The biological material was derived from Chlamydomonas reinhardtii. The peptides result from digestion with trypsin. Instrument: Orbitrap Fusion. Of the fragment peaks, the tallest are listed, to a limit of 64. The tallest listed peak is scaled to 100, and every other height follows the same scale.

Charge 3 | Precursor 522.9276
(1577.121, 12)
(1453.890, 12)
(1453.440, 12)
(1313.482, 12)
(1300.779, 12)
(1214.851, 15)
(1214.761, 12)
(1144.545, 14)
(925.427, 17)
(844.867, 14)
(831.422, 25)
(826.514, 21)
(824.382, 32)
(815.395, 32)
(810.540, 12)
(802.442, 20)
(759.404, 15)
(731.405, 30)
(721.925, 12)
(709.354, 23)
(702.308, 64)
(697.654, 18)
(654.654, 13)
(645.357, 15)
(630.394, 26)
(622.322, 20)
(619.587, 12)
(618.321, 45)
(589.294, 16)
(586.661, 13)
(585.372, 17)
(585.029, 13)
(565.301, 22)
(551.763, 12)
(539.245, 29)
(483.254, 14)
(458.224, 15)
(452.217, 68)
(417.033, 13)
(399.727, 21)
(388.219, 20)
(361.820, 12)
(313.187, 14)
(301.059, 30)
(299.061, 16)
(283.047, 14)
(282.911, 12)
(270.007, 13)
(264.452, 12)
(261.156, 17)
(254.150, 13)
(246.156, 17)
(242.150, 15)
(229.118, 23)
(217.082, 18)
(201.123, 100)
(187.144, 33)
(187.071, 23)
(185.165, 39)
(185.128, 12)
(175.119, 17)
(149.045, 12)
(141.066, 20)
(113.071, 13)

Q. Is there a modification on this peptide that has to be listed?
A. Yes, record oxidation on M14.

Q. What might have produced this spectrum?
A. ADGTLAITDSGIGM[+15.9949]TK (0.99)

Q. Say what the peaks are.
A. 452.217 = y(4), 565.301 = y(5), 622.322 = y(6), 709.354 = y(7), 824.382 = y(8), 925.427 = y(9), 187.071 = b(2), 458.224 = b(5), 388.219 = y(4)-64, 645.357 = y(7)-64

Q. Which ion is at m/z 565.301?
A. mz=565.301; ion=y(5); description=the last 5 residues (IGMTK), charge 1+

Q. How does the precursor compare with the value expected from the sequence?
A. The calculated m/z comes out at 522.9275, for an error of +0.2 ppm.

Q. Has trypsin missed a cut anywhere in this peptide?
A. None were missed.